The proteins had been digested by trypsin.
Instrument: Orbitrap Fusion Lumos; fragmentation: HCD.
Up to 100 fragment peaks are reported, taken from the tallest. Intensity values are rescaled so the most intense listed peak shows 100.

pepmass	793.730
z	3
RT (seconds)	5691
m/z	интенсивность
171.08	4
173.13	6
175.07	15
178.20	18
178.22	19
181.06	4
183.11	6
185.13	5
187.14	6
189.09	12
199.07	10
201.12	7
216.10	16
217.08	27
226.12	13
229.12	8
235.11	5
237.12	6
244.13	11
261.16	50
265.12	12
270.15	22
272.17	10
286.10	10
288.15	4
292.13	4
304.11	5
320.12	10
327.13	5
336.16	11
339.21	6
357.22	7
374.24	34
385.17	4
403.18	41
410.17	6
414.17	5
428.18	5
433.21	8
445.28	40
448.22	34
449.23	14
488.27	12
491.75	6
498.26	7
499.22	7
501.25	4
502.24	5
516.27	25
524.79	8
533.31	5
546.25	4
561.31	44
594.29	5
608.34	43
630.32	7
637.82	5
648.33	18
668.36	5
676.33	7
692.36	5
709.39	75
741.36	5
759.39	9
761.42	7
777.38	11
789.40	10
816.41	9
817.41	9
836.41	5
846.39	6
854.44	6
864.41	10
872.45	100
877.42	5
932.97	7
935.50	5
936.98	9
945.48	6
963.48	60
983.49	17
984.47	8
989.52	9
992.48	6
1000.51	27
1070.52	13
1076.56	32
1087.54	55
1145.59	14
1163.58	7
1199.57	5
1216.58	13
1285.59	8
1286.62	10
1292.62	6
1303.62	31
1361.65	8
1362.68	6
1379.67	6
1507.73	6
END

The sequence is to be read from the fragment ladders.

The precursor sits at m/z 793.730 with charge 3+, so the neutral mass is 2378.168 Da.

y series read C-terminus first; origin at water plus a proton (19.018):
y2 261.16: +242.14 = perhaps E + L/I, or K + N (order unknown)
y3 374.24: +113.08 = L/I
y4 445.28: +71.04 = A
y5 608.34: +163.06 = Y
y6 709.39: +101.05 = T
y7 872.45: +163.06 = Y
y8 1000.51: +128.06 = Q
y9 1087.54: +87.03 = S
y10 1216.58: +129.04 = E
y11 1303.62: +87.04 = S
Delta (MH+ - last y): 1075.56 = an unassigned stretch

Beginning at a proton (1.007), read the b ions from the N-terminus:
b2 175.07: +174.06 = perhaps S + S
b3 288.15: +113.08 = L/I
b4 403.18: +115.03 = D
b5 516.27: +113.09 = L/I
b7 759.39: +243.12 = perhaps D + K, or G + W, or R + S (order unknown)
b8 816.41: +57.02 = G
b9 963.48: +147.07 = F
b10 1076.56: +113.08 = L/I
b ion 1379.67: +303.11 = an unassigned stretch
b ion 1507.73: +128.06 = Q

These steps get as far as <gap 174.06>LDL<gap 243.12>GFLSESQYTYAL<gap 242.14>, leaving the gaps open. I and L are not distinguished.

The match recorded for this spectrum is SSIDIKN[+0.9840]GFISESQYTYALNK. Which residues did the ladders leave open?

174.06 Da is SS, whose residues add up to 174.064.
243.12 Da is KN[+0.9840], whose residues add up to 243.122.
242.14 Da is NK, whose residues add up to 242.138.
Whole peptide: calculated 2378.164 Da, measured 2378.168.

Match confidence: strong
Assignments: 173.13 -> internal SI-CO; 175.07 -> b(2)+; 183.11 -> internal SI-H2O; 185.13 -> internal AL; 189.09 -> internal SE-CO; 199.07 -> internal SE-H2O; 201.12 -> internal SI; 216.10 -> internal SQ; 217.08 -> internal SE; 229.12 -> internal ID; 235.11 -> internal YA; 237.12 -> internal YT-CO; 244.13 -> y(2)-NH3+; 261.16 -> y(2)+; 265.12 -> internal YT; 270.15 -> b(3)-H2O+; 286.10 -> internal SES-H2O; 288.15 -> b(3)+; 292.13 -> internal QY; 304.11 -> internal SES; 320.12 -> internal N[+0.9840]GF; 336.16 -> internal TYA; 357.22 -> y(3)-NH3+; 374.24 -> y(3)+; 385.17 -> b(4)-H2O+; 403.18 -> b(4)+; 410.17 -> internal YTY-H2O; 428.18 -> internal YTY; 433.21 -> internal N[+0.9840]GFI; 445.28 -> y(4)+; 448.22 -> internal KN[+0.9840]GF; 488.27 -> a(5)+; 491.75 -> y(8)-H2O++; 498.26 -> b(5)-H2O+; 499.22 -> internal YTYA; 516.27 -> b(5)+; 608.34 -> y(5)+; 637.82 -> b(12)-H2O++; 692.36 -> y(6)-NH3+; 709.39 -> y(6)+; 759.39 -> b(7)+; 816.41 -> b(8)+; 817.41 -> b(8)+ iso1; 854.44 -> y(7)-H2O+; 872.45 -> y(7)+; 877.42 -> b(16)-H2O++; 945.48 -> b(9)-H2O+; 963.48 -> b(9)+; 983.49 -> y(8)-NH3+; 1000.51 -> y(8)+; 1070.52 -> y(9)-NH3+; 1076.56 -> b(10)+; 1087.54 -> y(9)+; 1145.59 -> b(11)-H2O+; 1216.58 -> y(10)+; 1285.59 -> y(11)-H2O+; 1303.62 -> y(11)+; 1361.65 -> b(13)-H2O+; 1379.67 -> b(13)+; 1507.73 -> b(14)+